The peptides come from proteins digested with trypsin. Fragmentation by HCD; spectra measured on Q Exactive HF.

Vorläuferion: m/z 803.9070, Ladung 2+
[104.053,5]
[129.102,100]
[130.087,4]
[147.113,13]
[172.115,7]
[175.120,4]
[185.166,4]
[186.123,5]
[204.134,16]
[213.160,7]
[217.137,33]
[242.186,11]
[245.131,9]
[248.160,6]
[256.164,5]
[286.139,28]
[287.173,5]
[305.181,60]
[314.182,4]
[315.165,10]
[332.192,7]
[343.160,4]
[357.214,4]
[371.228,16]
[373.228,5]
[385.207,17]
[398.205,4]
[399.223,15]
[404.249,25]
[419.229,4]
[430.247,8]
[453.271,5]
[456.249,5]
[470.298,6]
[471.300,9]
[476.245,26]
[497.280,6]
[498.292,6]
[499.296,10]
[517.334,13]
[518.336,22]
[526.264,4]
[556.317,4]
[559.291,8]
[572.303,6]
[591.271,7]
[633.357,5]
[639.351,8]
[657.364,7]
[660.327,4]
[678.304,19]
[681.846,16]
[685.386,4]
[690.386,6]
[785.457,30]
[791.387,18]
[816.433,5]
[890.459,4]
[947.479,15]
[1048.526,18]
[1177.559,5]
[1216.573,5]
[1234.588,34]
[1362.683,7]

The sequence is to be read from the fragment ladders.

In neutral form, the 2+ precursor at m/z 803.9070 has a mass of 1605.799 Da.

Beginning at water plus a proton (19.018), read the y ions from the C-terminus:
y1 147.113: +128.095 = K
y2 204.134: +57.021 = G
y3 332.192: +128.058 = Q
y5 476.245: +144.053 = perhaps G + S (order unknown)
y6 591.271: +115.026 = D
y7 678.304: +87.033 = S
y8 791.387: +113.083 = L/I
y9 890.459: +99.072 = V
y10 947.479: +57.020 = G
y11 1048.526: +101.047 = T
y12 1177.559: +129.033 = E
y13 1234.588: +57.029 = G
y14 1362.683: +128.095 = K
From the final y ion to the whole peptide (MH+): 244.12 = perhaps F + P, or L/I + M (order unknown)

The b ladder begins at 1.007 (a proton) and is read from the N-terminus:
b2 245.131: +244.124 = perhaps F + P, or L/I + M (order unknown)
b3 373.228: +128.097 = K
b4 430.247: +57.019 = G
b5 559.291: +129.044 = E
b 816.433: +257.142 = perhaps E + K, or R + T (order unknown)

Combined: [gap 244.124]KGETGVLSD[gap 144.053]QGK. These steps give only the mass of each gap. Mass does not tell L from I, so L stands for either.

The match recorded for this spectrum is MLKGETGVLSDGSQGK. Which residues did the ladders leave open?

ML accounts for the 244.124 gap (calc. 244.125).
GS accounts for the 144.053 gap (calc. 144.053).
The peptide's calculated mass is 1605.803 Da.

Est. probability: 99%
Identified fragments: {"y1+ +K": 147.113, "y2+ +G": 204.134, "y3+ +Q": 332.192, "y5+ +GS": 476.245, "y6+ +D": 591.271, "y7+ +S": 678.304, "y8+ +L": 791.387, "y9+ +V": 890.459, "y10+ +G": 947.479, "y11+ +T": 1048.526, "y12+ +E": 1177.559, "y13+ +G": 1234.588, "y14+ +K": 1362.683, "y14++": 681.846, "b2+ +ML": 245.131, "b3+ +K": 373.228, "b4+ +G": 430.247, "b5+ +E": 559.291, "b8+ +TGV": 816.433, "y1-H2O+": 129.102, "y1-NH3+": 130.087, "y2-H2O+": 186.123, "y3-H2O+": 314.182, "y3-NH3+": 315.165, "y13-H2O+": 1216.573, "b9-H2O++": 456.249, "a2+": 217.137, "internal GVLS": 357.214, "internal TGVL": 371.228, "imm M": 104.053}